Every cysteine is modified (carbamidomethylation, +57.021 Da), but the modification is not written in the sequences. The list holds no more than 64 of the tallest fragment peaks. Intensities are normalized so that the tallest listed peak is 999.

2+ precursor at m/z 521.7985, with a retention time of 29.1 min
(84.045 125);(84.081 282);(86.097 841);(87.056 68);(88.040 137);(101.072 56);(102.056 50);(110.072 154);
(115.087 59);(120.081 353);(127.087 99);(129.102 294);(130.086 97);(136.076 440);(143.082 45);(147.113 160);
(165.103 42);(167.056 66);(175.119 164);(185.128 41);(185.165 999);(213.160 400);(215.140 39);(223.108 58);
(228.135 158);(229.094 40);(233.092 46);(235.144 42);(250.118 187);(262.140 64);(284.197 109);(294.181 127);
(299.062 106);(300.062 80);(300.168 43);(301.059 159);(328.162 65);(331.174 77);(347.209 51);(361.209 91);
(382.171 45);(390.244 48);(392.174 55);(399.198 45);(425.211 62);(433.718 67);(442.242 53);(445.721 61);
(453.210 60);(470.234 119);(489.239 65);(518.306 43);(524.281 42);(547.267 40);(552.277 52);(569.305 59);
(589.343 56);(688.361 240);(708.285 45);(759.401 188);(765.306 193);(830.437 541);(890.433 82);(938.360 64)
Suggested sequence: VIAAGGNVVDK (0.99)
Chemical formula: C45H79N13O15 | Theoretical neutral mass: 1041.5819 Da | Species: Dreissena polymorpha | Neutral mass: 1041.582 Da | Stretches of unproven order: V1-I2, G5-V8
Matched peaks: 84.08 -> imm. K-17; 86.10 -> imm. L/I; 87.06 -> imm. N; 88.04 -> imm. D; 115.09 -> internal AA-28; 129.10 -> y1-18; 130.09 -> y1-17; 143.08 -> internal AA; 147.11 -> y1; 185.13 -> internal IA; 185.17 -> a2; 213.16 -> b2; 229.09 -> internal GGN; 262.14 -> y2; 284.20 -> b3; 328.16 -> internal GGNV; 361.21 -> y3; 688.36 -> y7; 759.40 -> y8; 830.44 -> y9

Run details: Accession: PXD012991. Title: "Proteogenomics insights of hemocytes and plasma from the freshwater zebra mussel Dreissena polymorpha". Source species: Dreissena polymorpha. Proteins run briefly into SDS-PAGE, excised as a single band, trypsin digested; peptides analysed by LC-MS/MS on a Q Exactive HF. The proteins were cleaved with trypsin.